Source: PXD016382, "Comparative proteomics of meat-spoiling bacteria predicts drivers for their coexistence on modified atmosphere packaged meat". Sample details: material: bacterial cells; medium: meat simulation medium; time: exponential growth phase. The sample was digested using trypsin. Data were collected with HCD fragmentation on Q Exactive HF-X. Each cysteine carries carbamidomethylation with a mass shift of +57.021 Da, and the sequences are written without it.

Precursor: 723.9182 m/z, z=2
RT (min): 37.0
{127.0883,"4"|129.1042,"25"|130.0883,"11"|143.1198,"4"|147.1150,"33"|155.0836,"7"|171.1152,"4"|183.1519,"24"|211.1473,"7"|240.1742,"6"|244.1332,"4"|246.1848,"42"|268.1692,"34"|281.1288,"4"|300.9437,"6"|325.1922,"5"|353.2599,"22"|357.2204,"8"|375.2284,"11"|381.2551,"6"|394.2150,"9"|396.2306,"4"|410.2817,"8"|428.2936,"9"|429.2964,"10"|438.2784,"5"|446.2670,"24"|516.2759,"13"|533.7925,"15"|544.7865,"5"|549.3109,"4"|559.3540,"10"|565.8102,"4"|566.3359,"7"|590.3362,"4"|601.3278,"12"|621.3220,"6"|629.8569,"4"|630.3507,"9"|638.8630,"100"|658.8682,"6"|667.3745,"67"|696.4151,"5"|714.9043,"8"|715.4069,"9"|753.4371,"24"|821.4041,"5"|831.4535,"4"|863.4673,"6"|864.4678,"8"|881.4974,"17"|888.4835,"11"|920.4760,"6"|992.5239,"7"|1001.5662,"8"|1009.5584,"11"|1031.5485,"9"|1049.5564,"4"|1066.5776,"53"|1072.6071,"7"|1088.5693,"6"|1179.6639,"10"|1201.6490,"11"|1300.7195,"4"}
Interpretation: IGPLGQQGHIAEVK
Reliability: moderate, 70%
Not ruled out: IGPLGQQGHLAEVK, very weak, 25%
Mass alone cannot separate the I and L versions.
Precursor neutral mass: 1445.822 Da
Peak labels, assuming the first:
  638.8630 y12++
  667.3745 y13++
  1066.5776 y10
  246.1848 y2
  268.1692 b3
  147.1150 y1
  129.1042 y1-H2O
  446.2670 y4
  753.4371 y7
  183.1519 int PL-CO
  353.2599 a4
  881.4974 y8
  533.7925 y10++
  601.3278 b12++
  1201.6490 b12
  888.4835 b9
  130.0883 y1-NH3
  1009.5584 y9
  375.2284 y3
  559.3540 y5
  1179.6639 y11
  715.4069 precursor-NH3++
  630.3507 y12-NH3++
  1001.5662 b10
  410.2817 a5
  864.4678 y8-NH3
  357.2204 y3-H2O
  155.0836 int GP
  992.5239 y9-NH3
  1072.6071 b11
  566.3359 b6
  211.1473 int PL
  381.2551 b4
  240.1742 a3
  696.4151 y6
  325.1922 int GPLG
  438.2784 b5
  127.0883 int GP-CO
  590.3362 y11++
  1300.7195 b13
  396.2306 int PLGQ
  549.3109 b6-NH3
  1049.5564 y10-NH3
  171.1152 b2
  143.1198 a2
  629.8569 y12-H2O++